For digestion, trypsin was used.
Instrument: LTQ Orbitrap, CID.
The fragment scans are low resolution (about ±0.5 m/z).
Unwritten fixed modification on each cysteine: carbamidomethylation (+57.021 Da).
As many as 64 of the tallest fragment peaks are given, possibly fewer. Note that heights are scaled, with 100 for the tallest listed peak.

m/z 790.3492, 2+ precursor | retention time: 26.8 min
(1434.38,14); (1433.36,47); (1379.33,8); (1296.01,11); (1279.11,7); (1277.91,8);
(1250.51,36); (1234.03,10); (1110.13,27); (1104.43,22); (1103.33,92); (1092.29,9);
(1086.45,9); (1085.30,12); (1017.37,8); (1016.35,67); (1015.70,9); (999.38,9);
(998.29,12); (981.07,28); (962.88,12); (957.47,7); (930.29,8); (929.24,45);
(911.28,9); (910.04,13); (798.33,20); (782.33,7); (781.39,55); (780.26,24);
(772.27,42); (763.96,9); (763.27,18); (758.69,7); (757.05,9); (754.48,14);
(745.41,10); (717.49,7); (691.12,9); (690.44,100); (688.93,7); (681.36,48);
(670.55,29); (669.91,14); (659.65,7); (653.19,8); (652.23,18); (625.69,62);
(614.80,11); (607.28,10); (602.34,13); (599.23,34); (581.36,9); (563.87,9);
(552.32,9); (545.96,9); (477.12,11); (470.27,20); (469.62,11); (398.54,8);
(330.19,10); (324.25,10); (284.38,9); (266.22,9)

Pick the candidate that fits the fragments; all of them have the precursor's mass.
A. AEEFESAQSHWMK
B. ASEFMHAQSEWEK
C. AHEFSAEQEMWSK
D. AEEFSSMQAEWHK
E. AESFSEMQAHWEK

Select D (AEEFSSMQAEWHK).

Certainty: 0.99
Peak assignments: [(330.19, "b3"), (470.27, "y3"), (477.12, "b4"), (545.96, "b5-H2O"), (552.32, "y9^2"), (563.87, "b5"), (599.23, "y4"), (625.69, "y10^2"), (652.23, "y5-H2O"), (681.36, "y11-H2O^2"), (690.44, "y11^2"), (780.26, "y6-H2O"), (781.39, "p-H2O^2"), (798.33, "y6"), (910.04, "b8"), (929.24, "y7"), (930.29, "y7 M+1"), (981.07, "b9"), (998.29, "y8-H2O"), (999.38, "y8-H2O M+1"), (1016.35, "y8"), (1017.37, "y8 M+1"), (1085.30, "y9-H2O"), (1086.45, "y9-H2O M+1"), (1092.29, "b10-H2O"), (1103.33, "y9"), (1104.43, "y9 M+1"), (1110.13, "b10"), (1250.51, "y10"), (1379.33, "y11"), (1433.36, "b12"), (1434.38, "b12 M+1")]